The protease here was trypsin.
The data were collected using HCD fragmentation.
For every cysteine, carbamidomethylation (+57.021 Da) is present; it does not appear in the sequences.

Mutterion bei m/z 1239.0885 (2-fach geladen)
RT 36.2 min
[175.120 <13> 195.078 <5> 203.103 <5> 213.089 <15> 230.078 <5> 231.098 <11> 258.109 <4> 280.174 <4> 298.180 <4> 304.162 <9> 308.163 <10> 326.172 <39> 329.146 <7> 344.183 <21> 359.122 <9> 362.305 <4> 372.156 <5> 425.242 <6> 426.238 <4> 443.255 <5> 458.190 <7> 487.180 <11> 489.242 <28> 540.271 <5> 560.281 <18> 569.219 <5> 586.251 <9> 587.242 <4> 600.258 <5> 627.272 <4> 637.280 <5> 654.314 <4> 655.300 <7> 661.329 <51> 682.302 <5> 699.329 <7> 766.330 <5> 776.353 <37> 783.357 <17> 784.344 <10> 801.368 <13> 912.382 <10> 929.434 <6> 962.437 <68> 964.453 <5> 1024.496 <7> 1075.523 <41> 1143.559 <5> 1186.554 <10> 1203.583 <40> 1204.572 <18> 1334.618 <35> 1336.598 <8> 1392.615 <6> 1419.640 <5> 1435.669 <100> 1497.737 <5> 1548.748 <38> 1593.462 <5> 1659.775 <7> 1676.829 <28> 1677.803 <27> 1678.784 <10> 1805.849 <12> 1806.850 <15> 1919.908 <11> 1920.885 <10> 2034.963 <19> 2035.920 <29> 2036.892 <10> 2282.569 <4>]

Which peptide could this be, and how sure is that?
ETIVDNEQITMQIWDTAGQER - 99%

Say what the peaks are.
175.120 = y(1), 203.103 = a(2), 213.089 = b(2)-H2O, 230.078 = int. DN, 231.098 = b(2), 258.109 = int. EQ, 304.162 = y(2), 326.172 = b(3)-H2O, 329.146 = int. VDN, 344.183 = b(3), 359.122 = int. DNE, 425.242 = b(4)-H2O, 443.255 = b(4), 458.190 = int. VDNE, 487.180 = int. DNEQ, 489.242 = y(4), 540.271 = b(5)-H2O, 560.281 = y(5), 654.314 = b(6)-H2O, 655.300 = b(6)-NH3, 661.329 = y(6), 776.353 = y(7), 783.357 = b(7)-H2O, 784.344 = b(7)-NH3, 801.368 = b(7), 929.434 = b(8), 962.437 = y(8), 1024.496 = b(9)-H2O, 1075.523 = y(9), 1143.559 = b(10), 1186.554 = y(10)-NH3, 1203.583 = y(10), 1334.618 = y(11), 1435.669 = y(12), 1497.737 = b(13)-H2O, 1548.748 = y(13), 1659.775 = y(14)-NH3, 1676.829 = y(14), 1805.849 = y(15), 1806.850 = y(15) isotope, 1919.908 = y(16)

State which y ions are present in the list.
y1, y2, y4, y5, y6, y7, y8, y9, y10, y11, y12, y13, y14, y15 and y16.

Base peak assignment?
You are looking at y(12) at m/z 1435.669, which corresponds to the last 12 residues (TMQIWDTAGQER), charge 1+.

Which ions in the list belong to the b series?
b2, b3, b4, b7, b8 and b10.